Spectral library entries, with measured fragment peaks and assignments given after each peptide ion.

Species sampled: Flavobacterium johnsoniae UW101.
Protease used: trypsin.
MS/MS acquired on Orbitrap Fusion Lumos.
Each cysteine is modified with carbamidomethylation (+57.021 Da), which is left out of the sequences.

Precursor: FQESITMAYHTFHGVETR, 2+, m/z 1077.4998
165.101[399]
175.117[111] = y1
258.107[137] = int. QE
259.106[230] = b2-NH3
276.132[907] = b2
276.165[421] = y2
302.169[110] = int. SIT
327.128[109]
395.191[111]
405.175[311] = b3
405.207[129] = y3
413.200[83]
457.169[98]
474.195[213] = b4-H2O
492.205[173] = b4
542.265[97] = y9 2+
561.296[520] = y5
698.353[521] = y6
775.358[116] = y13 2+
845.421[429] = y7
875.919[99]
946.468[748] = y8
1065.514[105] = y9-H2O
1066.508[113] = y9-NH3
1068.497[74] = prec-H2O 2+
1083.525[999] = y9
1246.586[862] = y10
1299.615[95] = y11-H2O
1300.604[121] = y11-NH3
1317.623[859] = y11
1431.646[74] = y12-NH3
1448.660[539] = y12
1505.688[113]
1531.701[90] = y13-H2O
1532.685[94] = y13-NH3
1533.685[105] = y13-NH3 13C
1549.708[792] = y13
1662.792[159] = y14
1749.821[179]
1878.862[173]
Estimated probability: 99%